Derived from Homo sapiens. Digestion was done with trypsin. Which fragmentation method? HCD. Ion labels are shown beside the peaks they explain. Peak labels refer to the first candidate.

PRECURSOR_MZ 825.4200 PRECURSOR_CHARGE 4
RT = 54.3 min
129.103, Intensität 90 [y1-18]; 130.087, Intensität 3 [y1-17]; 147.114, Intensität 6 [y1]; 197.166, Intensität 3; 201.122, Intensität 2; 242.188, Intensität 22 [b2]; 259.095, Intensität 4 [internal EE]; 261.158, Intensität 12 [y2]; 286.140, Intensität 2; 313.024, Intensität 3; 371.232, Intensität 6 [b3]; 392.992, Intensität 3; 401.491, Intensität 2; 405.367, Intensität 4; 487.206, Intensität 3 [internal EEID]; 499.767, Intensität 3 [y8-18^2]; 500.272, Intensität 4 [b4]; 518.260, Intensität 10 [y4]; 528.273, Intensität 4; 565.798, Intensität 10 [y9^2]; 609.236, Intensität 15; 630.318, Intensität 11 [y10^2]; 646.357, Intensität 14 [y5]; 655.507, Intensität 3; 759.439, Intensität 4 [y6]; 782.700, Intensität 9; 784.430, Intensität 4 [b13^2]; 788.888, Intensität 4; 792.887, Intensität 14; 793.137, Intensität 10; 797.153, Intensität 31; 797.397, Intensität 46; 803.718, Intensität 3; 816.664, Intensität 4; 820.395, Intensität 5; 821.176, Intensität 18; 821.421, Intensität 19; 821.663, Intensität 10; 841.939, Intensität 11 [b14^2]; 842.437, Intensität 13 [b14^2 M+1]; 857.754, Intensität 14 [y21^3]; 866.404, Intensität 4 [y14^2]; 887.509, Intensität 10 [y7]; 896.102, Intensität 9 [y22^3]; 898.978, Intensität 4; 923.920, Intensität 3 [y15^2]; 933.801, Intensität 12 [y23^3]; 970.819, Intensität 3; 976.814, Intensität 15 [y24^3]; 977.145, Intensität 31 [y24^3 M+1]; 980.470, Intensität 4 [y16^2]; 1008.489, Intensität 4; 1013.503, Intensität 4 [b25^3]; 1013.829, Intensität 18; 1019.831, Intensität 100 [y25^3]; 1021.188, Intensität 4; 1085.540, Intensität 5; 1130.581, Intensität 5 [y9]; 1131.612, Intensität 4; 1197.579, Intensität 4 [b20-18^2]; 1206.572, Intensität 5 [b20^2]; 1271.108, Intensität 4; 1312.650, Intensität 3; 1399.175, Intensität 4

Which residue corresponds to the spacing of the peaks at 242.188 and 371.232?
They sit 129.044 apart, and that matches glutamate (E) (residue mass 129.043).

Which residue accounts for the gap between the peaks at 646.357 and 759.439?
The residue matching the gap of 113.082 is leucine or isoleucine (L/I), residue mass 113.084.

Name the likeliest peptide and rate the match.
LKEEIDLLNRDLDDIEDENEQLKQENK (99%)

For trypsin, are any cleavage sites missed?
Yes, 3; the enzyme did not cut after K2, R10 and K23.

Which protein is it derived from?
PRKC apoptosis WT1 regulator protein (PAWR, Q96IZ0), residues 303 to 329.

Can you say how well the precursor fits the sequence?
theoretical_mz=825.4126; error=+9.0 ppm.